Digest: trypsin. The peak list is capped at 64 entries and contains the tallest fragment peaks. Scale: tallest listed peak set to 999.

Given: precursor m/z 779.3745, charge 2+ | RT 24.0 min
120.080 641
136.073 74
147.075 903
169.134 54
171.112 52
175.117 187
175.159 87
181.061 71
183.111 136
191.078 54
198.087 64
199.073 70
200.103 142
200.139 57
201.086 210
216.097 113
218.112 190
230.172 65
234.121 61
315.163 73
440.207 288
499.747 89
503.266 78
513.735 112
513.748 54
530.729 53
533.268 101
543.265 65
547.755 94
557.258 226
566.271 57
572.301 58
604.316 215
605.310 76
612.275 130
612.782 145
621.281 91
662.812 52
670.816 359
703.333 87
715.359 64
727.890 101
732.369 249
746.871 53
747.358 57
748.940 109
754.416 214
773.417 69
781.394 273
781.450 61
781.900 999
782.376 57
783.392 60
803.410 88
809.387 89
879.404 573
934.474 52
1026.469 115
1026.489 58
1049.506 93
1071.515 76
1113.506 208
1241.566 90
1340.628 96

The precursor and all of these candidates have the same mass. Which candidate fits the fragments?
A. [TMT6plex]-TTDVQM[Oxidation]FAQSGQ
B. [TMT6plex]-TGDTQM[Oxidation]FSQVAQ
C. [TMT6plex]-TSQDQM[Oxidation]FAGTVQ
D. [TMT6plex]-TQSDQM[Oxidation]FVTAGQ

Selected: B, [TMT6plex]-TGDTQM[Oxidation]FSQVAQ.

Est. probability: 0.99
Peak identities: 120.080 imm(F), 147.075 y1, 200.103 y2-18, 201.086 y2-17, 218.112 y2, 315.163 int SQV, 503.266 b3, 604.316 b4, 732.369 b5, 879.404 b6, 1026.469 b7, 1049.506 b8-64, 1113.506 b8, 1241.566 b9, 1340.628 b10